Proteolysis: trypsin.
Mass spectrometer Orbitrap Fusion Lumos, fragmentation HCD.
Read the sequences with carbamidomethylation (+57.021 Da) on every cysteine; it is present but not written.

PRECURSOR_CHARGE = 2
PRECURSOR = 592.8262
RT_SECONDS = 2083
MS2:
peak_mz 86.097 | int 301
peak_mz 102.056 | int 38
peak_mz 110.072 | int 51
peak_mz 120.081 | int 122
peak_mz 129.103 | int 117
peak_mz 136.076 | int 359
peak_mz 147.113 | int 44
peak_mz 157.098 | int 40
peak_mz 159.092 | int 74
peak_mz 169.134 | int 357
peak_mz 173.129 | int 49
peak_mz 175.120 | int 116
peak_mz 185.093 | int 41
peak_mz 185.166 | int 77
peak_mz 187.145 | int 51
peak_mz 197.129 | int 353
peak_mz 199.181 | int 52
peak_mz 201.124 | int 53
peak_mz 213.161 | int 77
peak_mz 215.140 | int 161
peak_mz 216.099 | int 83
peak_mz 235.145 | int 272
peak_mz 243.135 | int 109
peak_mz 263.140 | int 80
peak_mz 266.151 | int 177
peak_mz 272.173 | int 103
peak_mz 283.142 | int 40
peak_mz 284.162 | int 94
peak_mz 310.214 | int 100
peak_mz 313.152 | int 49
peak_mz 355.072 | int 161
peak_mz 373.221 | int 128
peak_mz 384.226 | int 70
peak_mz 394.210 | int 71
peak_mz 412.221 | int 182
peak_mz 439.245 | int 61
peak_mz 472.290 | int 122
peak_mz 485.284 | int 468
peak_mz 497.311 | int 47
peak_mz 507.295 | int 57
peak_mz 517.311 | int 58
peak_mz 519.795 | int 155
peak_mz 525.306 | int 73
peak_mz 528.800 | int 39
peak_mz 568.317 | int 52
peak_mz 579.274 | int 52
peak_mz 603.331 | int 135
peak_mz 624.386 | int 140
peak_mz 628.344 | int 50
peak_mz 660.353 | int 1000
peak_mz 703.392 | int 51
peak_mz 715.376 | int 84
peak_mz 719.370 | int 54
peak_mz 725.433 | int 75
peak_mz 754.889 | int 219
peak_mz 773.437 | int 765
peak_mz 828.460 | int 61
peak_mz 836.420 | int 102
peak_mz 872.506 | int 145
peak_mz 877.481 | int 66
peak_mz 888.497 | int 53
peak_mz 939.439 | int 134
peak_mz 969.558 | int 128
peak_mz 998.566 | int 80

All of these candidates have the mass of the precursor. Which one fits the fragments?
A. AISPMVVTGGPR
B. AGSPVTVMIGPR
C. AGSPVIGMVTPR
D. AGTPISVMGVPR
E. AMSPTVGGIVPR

Chosen: C (AGSPVIGMVTPR).

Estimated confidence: 99%
Assignments: Imm-L/I = 86.097, internal-SP-28 = 157.098, internal-PV-28 = 169.134, internal-VT-28 = 173.129, y1 = 175.120, internal-SP = 185.093, internal-VI-28 = 185.166, internal-PV = 197.129, internal-VT = 201.124, internal-VI = 213.161, b3 = 216.099, internal-SPV-18 = 266.151, y2 = 272.173, internal-SPV = 284.162, internal-PVI = 310.214, b4 = 313.152, y3 = 373.221, a5 = 384.226, b5-18 = 394.210, b5 = 412.221, y4 = 472.290, y9^2+ = 485.284, a6 = 497.311, b6-18 = 507.295, y10-18^2+ = 519.795, b6 = 525.306, y10^2+ = 528.800, y5 = 603.331, y6 = 660.353, y7 = 773.437, y8 = 872.506, y9 = 969.558